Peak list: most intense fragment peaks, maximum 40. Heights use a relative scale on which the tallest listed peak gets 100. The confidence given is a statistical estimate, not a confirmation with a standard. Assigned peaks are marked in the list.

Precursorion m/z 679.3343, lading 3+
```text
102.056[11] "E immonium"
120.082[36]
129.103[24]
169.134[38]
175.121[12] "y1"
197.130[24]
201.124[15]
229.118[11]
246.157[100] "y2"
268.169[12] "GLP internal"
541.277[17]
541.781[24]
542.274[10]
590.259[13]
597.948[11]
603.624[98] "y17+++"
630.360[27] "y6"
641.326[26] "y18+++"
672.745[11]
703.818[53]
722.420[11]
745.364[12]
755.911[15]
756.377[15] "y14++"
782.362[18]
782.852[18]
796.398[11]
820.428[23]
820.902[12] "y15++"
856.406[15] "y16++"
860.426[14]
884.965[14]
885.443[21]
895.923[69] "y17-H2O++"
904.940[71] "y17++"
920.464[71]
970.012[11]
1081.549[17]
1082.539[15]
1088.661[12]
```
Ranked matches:
1) GGLPAEAALYNPVDVLGDAR with a potassium ion in place of a proton (+37.956 Da); the site is not settled - 0.40

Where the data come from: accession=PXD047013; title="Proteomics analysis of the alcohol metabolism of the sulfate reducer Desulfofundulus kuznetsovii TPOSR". Sample origin: Desulfofundulus sp. TPOSR. Sample details: strain: TPOSR (DSM 110707); genome: GCF_011393055.1; material: cells; treatment: lactate (20 mM) as electron donor; time: mid-exponential phase. Digest: trypsin. Recorded with HCD fragmentation (instrument: Orbitrap Exploris 480).